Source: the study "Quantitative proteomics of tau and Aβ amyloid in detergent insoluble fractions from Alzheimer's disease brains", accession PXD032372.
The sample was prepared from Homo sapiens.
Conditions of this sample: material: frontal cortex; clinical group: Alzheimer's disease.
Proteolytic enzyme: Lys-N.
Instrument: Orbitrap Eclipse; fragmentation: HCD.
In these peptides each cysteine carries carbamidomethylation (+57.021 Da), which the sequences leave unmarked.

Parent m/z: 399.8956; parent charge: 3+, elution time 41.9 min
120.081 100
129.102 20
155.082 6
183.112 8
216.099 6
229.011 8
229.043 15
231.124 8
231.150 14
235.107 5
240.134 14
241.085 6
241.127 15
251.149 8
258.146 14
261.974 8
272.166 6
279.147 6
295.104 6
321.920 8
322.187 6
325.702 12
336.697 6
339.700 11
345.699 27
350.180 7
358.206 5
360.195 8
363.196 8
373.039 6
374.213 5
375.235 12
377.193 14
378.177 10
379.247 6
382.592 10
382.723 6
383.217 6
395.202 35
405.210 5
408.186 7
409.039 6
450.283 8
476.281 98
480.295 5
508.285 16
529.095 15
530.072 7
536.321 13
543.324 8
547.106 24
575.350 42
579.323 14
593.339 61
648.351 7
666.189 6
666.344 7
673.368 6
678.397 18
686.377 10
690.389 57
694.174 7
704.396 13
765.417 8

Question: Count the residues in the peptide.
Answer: It has 10 residues.

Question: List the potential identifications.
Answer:
1. KEHIPGTLRF (secure, 99%)

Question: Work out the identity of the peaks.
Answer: 120.08 imm F | 240.13 b2-H2O | 258.15 b2 | 322.19 y2 | 336.70 y6-H2O++ | 345.70 y6++ | 377.19 b3-H2O | 378.18 b3-NH3 | 395.20 b3 | 480.30 a4 | 508.29 b4 | 536.32 y4 | 593.34 y5 | 673.37 y6-NH3 | 690.39 y6

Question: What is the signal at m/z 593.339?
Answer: m/z 593.339 is y5: the last 5 residues (GTLRF), charge 1+.

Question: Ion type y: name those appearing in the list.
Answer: y2, y4, y5 and y6.

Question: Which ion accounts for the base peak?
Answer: Ion imm F is the peak at m/z 120.081: the immonium ion of phenylalanine.